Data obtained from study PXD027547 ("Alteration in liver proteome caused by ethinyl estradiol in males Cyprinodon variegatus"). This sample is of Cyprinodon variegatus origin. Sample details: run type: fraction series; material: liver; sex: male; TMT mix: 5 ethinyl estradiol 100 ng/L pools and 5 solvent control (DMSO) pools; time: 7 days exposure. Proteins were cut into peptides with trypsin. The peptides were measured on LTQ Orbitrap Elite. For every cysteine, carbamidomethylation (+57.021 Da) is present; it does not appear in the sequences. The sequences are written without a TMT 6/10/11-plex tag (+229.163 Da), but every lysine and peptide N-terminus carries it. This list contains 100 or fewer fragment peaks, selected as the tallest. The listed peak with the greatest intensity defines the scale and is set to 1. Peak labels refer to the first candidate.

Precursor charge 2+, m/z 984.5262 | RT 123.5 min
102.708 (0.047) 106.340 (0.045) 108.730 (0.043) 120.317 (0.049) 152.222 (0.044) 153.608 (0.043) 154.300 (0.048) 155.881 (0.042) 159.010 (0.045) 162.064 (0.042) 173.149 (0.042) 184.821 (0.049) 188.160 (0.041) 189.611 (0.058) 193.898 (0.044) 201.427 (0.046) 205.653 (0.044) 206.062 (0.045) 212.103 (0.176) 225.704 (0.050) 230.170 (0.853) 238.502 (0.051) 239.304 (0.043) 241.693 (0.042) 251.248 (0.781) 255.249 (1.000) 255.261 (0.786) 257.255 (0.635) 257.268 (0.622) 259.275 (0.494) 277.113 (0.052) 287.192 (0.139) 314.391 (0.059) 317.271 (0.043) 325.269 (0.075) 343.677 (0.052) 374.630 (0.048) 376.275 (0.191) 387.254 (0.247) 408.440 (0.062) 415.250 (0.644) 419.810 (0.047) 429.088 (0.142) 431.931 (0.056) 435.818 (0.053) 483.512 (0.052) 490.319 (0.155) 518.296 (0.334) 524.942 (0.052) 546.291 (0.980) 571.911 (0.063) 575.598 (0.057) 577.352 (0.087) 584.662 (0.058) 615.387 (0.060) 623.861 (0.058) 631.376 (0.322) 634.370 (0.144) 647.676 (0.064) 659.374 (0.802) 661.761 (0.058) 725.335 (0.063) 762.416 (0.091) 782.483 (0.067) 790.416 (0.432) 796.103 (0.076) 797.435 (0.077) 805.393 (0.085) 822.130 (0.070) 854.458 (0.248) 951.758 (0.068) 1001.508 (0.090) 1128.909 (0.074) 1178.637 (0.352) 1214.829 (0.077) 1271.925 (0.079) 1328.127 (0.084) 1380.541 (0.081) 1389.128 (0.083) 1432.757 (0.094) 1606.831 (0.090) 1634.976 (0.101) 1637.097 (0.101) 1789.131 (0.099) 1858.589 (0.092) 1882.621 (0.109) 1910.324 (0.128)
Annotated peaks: y1 at 376.275 | y2 at 490.319 | y3 at 577.352 | y4 at 634.370 | y5 at 797.435 | y6 at 854.458 | y9 at 1178.637 | b1 at 287.192 | b2 at 415.250 | b3 at 546.291 | b4 at 659.374 | b5 at 790.416 | b7 at 1001.508 | a2 at 387.254 | a3 at 518.296 | a4 at 631.376 | a5 at 762.416 | intact tag at 230.170
Proposed sequence: GQMLMPNIGYGSNK
How sure: 99%
Monoisotopic mass: 1967.0374 Da
Share of listed intensity explained: 42%
Cleavages seen: 12 of 13
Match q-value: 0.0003
Source protein: 60S ribosomal protein L32 (A0A3Q2CX18)
Location: 51-64